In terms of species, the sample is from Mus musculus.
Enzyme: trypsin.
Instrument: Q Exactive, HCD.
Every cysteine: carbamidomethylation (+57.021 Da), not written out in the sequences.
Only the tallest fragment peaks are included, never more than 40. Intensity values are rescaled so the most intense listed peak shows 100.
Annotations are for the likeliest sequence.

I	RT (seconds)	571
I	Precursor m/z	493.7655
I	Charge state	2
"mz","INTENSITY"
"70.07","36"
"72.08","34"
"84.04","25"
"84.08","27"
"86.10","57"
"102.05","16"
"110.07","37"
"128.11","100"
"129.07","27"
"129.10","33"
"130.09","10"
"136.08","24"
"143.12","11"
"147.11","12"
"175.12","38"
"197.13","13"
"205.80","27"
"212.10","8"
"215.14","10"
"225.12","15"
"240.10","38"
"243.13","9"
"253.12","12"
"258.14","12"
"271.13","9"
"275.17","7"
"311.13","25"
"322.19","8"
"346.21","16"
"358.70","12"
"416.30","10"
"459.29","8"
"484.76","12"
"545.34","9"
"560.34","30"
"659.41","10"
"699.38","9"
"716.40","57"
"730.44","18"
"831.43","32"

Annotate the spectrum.
175.12 is y(1) +R | 416.30 is y(3) +IK | 545.34 is y(4) +E | 716.40 is y(6) +GN | 358.70 is y(6)++ | 831.43 is y(7) +D | 271.13 is b(2) +[Acetyl]-LD | 699.38 is y(6)-NH3 | 253.12 is b(2)-H2O | 128.11 is a(1) | 243.13 is a(2) | 484.76 is parent-H2O++ | 84.04 is immonium E-H2O | 84.08 is immonium K-NH3 | 86.10 is immonium L/I | 102.05 is immonium E

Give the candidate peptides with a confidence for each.
[Acetyl]-LDGNEIKR [85%]

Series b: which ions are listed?
b2.

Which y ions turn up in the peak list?
y1, y3, y4, y6 and y7.